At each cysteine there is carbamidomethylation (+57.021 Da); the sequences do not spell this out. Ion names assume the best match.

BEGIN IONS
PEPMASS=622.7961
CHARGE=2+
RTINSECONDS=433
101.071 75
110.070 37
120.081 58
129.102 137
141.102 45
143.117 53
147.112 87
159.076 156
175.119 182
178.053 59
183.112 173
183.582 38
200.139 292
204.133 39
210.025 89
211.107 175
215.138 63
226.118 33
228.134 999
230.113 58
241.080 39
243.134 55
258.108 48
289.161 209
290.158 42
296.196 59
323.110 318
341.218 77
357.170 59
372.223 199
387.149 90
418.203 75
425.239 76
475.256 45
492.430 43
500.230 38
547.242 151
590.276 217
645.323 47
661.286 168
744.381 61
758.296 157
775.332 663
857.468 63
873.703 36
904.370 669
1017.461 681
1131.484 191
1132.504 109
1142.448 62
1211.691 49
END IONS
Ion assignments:
- 175.119: y1
- 200.139: a2
- 211.107: b2-NH3
- 215.138: int. LE-CO
- 228.134: b2
- 243.134: int. LE
- 289.161: y2
- 341.218: b3
- 418.203: y3
- 500.230: y8-H2O++
- 547.242: y4
- 661.286: y5
- 758.296: y6-NH3
- 775.332: y6
- 904.370: y7
- 1017.461: y8
- 1131.484: y9
Potential peptides:
1. INLENNEENR - 99%
Modified residues: none | Theoretical neutral mass: 1243.5793 Da | Error: -1.3 ppm | Matched intensity: 63% | Cleavages seen: 9 of 9

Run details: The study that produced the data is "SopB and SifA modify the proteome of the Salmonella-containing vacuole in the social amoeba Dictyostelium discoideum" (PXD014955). The study covers Dictyostelium discoideum and Salmonella enterica subsp. enterica serovar Typhimurium str. 14028S. Sample conditions: fraction: gel slice 7. For digestion, trypsin was used. Acquisition details: instrument Q Exactive, fragmentation HCD.